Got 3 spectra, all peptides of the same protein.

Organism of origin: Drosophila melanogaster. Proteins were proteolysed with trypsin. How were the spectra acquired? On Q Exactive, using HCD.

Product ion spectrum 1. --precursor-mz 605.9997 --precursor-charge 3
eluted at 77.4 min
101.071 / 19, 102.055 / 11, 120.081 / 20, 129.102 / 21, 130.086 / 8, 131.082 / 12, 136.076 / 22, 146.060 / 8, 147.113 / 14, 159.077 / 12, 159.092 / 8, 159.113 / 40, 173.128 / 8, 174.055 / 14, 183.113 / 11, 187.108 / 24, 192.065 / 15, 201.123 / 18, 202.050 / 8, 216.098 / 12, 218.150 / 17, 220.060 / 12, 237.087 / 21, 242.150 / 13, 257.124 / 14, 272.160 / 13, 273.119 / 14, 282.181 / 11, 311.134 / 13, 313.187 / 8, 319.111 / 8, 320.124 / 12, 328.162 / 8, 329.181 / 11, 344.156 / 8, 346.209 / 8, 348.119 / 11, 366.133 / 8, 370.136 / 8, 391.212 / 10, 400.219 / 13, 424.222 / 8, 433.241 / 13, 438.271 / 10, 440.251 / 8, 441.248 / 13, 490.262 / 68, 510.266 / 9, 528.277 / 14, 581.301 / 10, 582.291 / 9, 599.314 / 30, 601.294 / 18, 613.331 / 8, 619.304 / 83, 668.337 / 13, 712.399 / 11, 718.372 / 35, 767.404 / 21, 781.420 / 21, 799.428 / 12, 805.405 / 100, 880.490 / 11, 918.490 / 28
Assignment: SAIQQALSVISVEGSQAK (0.99)
Identified fragments: 147.113 -> y1, 218.150 -> y2, 346.209 -> y3, 433.241 -> y4, 490.262 -> y5, 619.304 -> y6, 718.372 -> y7, 805.405 -> y8, 918.490 -> y9, 159.077 -> b2, 272.160 -> b3, 400.219 -> b4, 528.277 -> b5, 599.314 -> b6, 712.399 -> b7, 799.428 -> b8, 129.102 -> y1-H2O, 130.086 -> y1-NH3, 201.123 -> y2-NH3, 329.181 -> y3-NH3, 601.294 -> y6-H2O, 510.266 -> b5-H2O, 581.301 -> b6-H2O, 582.291 -> b6-NH3, 781.420 -> b8-H2O, 880.490 -> b9-H2O, 131.082 -> a2, 159.113 -> int(SV-CO), 187.108 -> int(SV), 216.098 -> int(SQ), 242.150 -> int(IQ), 257.124 -> int(QQ), 273.119 -> int(GSQ), 313.187 -> int(AIQ), 328.162 -> int(QQA), 344.156 -> int(GSQA), 441.248 -> int(AIQQ), 101.071 -> immonium Q, 102.055 -> immonium E

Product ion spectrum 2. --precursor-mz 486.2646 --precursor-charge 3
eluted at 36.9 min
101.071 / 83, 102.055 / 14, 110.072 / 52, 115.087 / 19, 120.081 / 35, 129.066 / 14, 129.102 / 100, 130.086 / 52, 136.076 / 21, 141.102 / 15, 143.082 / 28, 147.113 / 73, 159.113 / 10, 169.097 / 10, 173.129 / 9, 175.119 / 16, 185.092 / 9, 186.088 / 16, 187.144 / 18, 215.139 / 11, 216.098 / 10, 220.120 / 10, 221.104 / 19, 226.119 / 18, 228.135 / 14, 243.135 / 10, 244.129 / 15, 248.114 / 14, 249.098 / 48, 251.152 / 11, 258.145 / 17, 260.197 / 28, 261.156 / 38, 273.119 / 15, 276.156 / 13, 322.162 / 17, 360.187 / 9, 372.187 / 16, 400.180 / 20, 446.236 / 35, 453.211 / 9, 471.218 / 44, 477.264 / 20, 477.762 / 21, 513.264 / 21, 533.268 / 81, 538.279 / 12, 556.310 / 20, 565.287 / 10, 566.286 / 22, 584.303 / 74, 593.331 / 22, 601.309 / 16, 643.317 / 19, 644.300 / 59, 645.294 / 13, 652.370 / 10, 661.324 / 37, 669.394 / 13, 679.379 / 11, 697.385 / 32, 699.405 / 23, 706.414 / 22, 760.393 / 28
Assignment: APSSQLLVQSGQNK (0.99)
Identified fragments: 147.113 -> y1, 261.156 -> y2, 446.236 -> y4, 533.268 -> y5, 661.324 -> y6, 760.393 -> y7, 169.097 -> b2, 471.218 -> b5, 584.303 -> b6, 697.385 -> b7, 129.102 -> y1-H2O, 130.086 -> y1-NH3, 244.129 -> y2-NH3, 372.187 -> y3-NH3, 643.317 -> y6-H2O, 644.300 -> y6-NH3, 322.162 -> y6-H2O^2+, 453.211 -> b5-H2O, 679.379 -> b7-H2O, 141.102 -> a2, 228.135 -> a3, 556.310 -> a6, 669.394 -> a7, 185.092 -> int(PS), 186.088 -> int(GQ), 216.098 -> int(SQ), 273.119 -> int(QSG), 400.180 -> int(PSSQ), 513.264 -> int(PSSQL), 101.071 -> immonium Q

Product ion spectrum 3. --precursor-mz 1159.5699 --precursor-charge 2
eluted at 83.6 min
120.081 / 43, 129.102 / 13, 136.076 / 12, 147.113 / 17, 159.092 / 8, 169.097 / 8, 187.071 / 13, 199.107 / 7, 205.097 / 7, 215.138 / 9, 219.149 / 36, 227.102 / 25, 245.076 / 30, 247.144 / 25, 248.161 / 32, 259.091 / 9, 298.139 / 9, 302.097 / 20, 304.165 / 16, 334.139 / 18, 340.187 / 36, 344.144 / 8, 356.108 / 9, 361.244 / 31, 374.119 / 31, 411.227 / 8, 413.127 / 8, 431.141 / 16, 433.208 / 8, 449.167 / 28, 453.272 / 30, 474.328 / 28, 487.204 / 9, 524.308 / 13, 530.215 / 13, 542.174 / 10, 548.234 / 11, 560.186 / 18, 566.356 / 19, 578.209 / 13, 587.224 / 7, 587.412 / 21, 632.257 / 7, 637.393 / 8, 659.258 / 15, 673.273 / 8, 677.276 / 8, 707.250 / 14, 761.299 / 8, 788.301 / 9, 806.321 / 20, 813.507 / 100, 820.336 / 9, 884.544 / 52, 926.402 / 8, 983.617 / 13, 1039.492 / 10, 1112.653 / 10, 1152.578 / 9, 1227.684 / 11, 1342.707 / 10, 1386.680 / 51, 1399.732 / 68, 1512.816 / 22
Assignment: VFGEDEEIGDDEVAPELLITK (0.99)
Identified fragments: 147.113 -> y1, 248.161 -> y2, 361.244 -> y3, 474.328 -> y4, 587.412 -> y5, 813.507 -> y7, 884.544 -> y8, 983.617 -> y9, 1112.653 -> y10, 1227.684 -> y11, 1342.707 -> y12, 1399.732 -> y13, 1512.816 -> y14, 247.144 -> b2, 304.165 -> b3, 433.208 -> b4, 548.234 -> b5, 677.276 -> b6, 806.321 -> b7, 129.102 -> y1-H2O, 219.149 -> a2, 169.097 -> int(AP), 187.071 -> int(GE), 199.107 -> int(PE-CO), 205.097 -> int(FG), 215.138 -> int(IT), 227.102 -> int(PE), 245.076 -> int(ED), 259.091 -> int(EE), 298.139 -> int(APE), 302.097 -> int(GED), 334.139 -> int(FGE), 340.187 -> int(PEL), 344.144 -> int(DEV), 356.108 -> int(EDE-H2O), 374.119 -> int(EDE), 431.141 -> int(GEDE), 449.167 -> int(FGED), 453.272 -> int(PELL), 487.204 -> int(DEEI), 566.356 -> int(PELLI), 120.081 -> immonium F

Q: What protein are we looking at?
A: Probable RNA-binding protein CG14230 (CG14230, Q9VWD4).

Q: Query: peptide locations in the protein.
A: APSSQLLVQSGQNK (109-122), VFGEDEEIGDDEVAPELLITK (125-145), SAIQQALSVISVEGSQAK (209-226).

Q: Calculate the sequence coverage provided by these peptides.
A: In residues: 53 of 580, or 9%.